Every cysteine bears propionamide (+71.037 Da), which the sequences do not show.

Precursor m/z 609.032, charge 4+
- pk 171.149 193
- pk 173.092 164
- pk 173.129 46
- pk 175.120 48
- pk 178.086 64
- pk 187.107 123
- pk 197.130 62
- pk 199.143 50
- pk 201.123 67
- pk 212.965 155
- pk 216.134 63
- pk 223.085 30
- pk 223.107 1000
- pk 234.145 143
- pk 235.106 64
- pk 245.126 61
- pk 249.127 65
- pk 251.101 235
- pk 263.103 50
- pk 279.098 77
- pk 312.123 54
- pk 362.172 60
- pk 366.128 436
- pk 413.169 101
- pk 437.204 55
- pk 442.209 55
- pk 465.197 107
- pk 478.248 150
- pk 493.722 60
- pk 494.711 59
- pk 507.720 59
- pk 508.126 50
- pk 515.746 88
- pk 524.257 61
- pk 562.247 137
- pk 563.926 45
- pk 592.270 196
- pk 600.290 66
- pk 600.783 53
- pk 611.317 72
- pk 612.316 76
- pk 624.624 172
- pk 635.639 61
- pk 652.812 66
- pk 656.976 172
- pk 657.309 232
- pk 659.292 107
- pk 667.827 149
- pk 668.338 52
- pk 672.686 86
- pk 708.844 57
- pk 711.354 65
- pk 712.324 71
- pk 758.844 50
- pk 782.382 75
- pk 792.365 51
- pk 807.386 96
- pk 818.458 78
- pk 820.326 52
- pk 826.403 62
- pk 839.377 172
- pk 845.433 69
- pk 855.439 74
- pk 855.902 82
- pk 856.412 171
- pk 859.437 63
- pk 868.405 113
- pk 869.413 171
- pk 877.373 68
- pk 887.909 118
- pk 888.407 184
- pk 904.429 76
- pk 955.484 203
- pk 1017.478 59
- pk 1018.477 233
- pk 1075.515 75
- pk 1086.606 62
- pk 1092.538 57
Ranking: {"SYDVPPPPM[Oxidation]EPDHPFYSNISK": 0.99}
PTMs: oxidation on M9; Monoisotopic mass: 2432.0995 Da; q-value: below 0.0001; From protein: Phosphoglycerate mutase 1 (PGAM1, Q3SZ62); Protein positions: 118-138; Organism: Bos taurus; Neutral mass: 2432.099 Da
Ion assignments:
internal-IS-CO 173.129
internal-VP 197.130
internal-IS 201.123
y2-H2O 216.134
a2 223.107
y2 234.145
internal-PF 245.126
b2 251.101
internal-YD 279.098
b3 366.128
a4 437.204
b4 465.197
y8²⁺ 478.248
b5 562.247
y15³⁺ 592.270
y16³⁺ 624.624
y11²⁺ 652.812
y17³⁺ 656.976
y17³⁺ iso1 657.309
b6 659.292
y6 711.354
y14²⁺ 839.377
y15-CH4SO²⁺ 855.902
y15²⁺ 887.909
y15²⁺ iso1 888.407
y8 955.484
y9-NH3 1075.515
y9 1092.538

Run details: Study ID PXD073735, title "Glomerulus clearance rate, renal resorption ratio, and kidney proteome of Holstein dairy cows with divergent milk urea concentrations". Biological source: Bos taurus. The sample: strain: German Holstein; material: kidney cortex and medulla; medium: total mixed ration, 15% crude protein. The digesting enzyme was trypsin. Instrument used: Q Exactive HF.